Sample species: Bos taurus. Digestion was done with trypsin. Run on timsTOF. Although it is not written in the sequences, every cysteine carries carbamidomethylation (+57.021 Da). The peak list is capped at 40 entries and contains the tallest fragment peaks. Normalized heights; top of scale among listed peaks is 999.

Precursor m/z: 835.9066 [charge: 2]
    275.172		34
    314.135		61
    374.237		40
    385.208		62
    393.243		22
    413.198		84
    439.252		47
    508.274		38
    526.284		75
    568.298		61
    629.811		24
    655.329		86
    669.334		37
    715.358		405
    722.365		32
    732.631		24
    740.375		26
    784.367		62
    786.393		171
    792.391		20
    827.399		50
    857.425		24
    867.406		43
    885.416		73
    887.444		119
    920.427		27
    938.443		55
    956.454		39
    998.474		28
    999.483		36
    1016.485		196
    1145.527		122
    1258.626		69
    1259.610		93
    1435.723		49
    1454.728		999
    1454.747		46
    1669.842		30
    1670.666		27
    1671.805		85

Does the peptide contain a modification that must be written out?
None.

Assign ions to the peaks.
275.172 = y2 +QK, 374.237 = y3 +V, 715.358 = y6 +PED, 786.393 = y7 +A, 887.444 = y8 +T, 1016.485 = y9 +E, 1145.527 = y10 +E, 1258.626 = y11 +L, 629.811 = y11²⁺, 1454.747 = y13 +PV, 792.391 = y14²⁺ +E, 314.135 = b3 +SEP, 413.198 = b4 +V, 526.284 = b5 +L, 655.329 = b6 +E, 784.367 = b7 +E, 885.416 = b8 +T, 956.454 = b9 +A, 998.474 = y9-H2O, 508.274 = b5-H2O, 867.406 = b8-H2O, 938.443 = b9-H2O, 385.208 = a4, 857.425 = a8, 827.399 = precursor-NH3²⁺, 439.252 = int(EPVL), 568.298 = int(PVLEE)

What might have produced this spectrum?
SEPVLEETAPEDVQK - 99%

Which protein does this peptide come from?
Ras GTPase-activating protein-binding protein 1 (G3BP1, Q32LC7), residues 214 to 228.

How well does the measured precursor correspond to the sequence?
A theoretical m/z of 835.9096 puts the error at -3.6 ppm.

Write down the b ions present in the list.
b3, b4, b5, b6, b7, b8 and b9.

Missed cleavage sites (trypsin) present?
None present.